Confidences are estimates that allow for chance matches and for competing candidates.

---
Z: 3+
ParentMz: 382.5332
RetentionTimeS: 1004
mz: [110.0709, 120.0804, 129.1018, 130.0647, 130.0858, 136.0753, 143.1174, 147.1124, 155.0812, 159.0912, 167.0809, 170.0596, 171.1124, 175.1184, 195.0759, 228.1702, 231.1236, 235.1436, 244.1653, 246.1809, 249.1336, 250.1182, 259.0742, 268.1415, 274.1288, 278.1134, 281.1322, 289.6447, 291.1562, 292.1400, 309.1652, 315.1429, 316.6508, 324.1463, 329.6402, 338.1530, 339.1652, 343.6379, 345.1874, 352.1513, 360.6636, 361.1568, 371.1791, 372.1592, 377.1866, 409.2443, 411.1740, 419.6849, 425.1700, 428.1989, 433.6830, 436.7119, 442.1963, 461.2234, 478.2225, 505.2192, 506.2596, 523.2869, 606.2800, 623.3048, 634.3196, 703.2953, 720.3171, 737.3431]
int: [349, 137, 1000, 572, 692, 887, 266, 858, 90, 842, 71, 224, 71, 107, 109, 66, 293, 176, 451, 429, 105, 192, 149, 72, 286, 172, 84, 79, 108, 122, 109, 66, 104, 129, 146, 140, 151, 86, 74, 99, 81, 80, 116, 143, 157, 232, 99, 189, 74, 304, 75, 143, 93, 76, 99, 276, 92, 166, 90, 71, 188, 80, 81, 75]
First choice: [+43.0058]-KHWQNYVK - 80% / K[+43.0058]HWQNYVK - 10%
The peaks do not settle the modification site.
Neutral mass: 1144.578 Da
Interpreted peaks (first sequence):
mz,ion
110.07,imm. H
129.10,y1-H2O
130.09,y1-NH3
136.08,imm. Y
147.11,y1
159.09,imm. W
228.17,y2-H2O
246.18,y2
250.12,internal NY-CO
278.11,internal NY
291.16,b2-H2O
292.14,b2-NH3
309.17,b2
315.14,internal WQ
324.15,internal HW
360.66,b5-NH3++
409.24,y3
442.20,b6-NH3++
478.22,b3-NH3
506.26,y4-NH3
523.29,y4
606.28,b4-NH3
623.30,b4
634.32,y5-NH3
720.32,b5-NH3
737.34,b5

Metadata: Organism(s): Arabidopsis thaliana. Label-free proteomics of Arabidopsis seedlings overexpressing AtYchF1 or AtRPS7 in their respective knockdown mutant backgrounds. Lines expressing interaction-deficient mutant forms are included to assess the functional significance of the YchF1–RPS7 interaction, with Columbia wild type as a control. Recorded for this sample: material: whole seedlings; time: 11 days old. Proteolytic enzyme: trypsin. Peptides were fragmented with HCD and the spectra were recorded on Orbitrap Fusion Lumos.